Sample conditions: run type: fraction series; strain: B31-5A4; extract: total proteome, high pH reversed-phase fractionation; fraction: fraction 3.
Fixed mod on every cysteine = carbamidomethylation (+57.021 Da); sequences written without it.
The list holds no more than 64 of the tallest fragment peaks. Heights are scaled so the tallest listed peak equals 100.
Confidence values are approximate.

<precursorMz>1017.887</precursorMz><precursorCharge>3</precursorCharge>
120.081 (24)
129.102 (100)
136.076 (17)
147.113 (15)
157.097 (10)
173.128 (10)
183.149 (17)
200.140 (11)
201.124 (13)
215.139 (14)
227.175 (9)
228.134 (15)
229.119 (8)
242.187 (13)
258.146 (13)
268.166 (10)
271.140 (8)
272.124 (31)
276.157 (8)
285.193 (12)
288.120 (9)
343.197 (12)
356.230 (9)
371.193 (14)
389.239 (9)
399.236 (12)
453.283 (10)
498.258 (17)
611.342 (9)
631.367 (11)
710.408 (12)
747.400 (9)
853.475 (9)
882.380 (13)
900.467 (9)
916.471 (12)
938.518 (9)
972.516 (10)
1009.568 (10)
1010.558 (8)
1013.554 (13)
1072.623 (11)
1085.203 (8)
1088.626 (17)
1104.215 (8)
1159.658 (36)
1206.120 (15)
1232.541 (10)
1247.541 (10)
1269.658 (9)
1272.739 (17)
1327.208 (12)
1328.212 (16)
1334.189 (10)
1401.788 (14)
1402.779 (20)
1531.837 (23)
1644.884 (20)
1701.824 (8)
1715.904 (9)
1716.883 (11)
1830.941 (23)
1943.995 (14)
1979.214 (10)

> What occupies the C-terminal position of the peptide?
It is lysine (K).

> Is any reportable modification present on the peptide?
Yes, record acetylation on the N-terminus and deamidation on N3.

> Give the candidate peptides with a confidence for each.
[Acetyl]-IKN[Deamidated]PITGEIVLDANEEISEAKIELLEK
Reliability: 98%

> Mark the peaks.
y1 = 147.113 | y2 = 276.157 | y3 = 389.239 | y5 = 631.367 | y9 = 1072.623 | y10 = 1159.658 | y11 = 1272.739 | y12 = 1401.788 | y14 = 1644.884 | y15 = 1715.904 | y16 = 1830.941 | y17 = 1943.995 | y17(2+) = 972.516 | y24(2+) = 1327.208 | b6 = 710.408 | b9 = 1009.568 | y1-18 = 129.102 | y2-18 = 258.146 | int(TGE) = 288.120 | int(PITGE) = 498.258 | int(PITGEI) = 611.342 | b9 M+1 = 1010.558 | y12 M+1 = 1402.779 | y15 M+1 = 1716.883

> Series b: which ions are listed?
b6 and b9.

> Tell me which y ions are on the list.
y1, y2, y3, y5, y9, y10, y11, y12, y14, y15, y16, y17 and y24.

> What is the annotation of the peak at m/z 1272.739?
m/z 1272.739 is due to y11, that is, the last 11 residues (ISEAKIELLEK), charge 1+.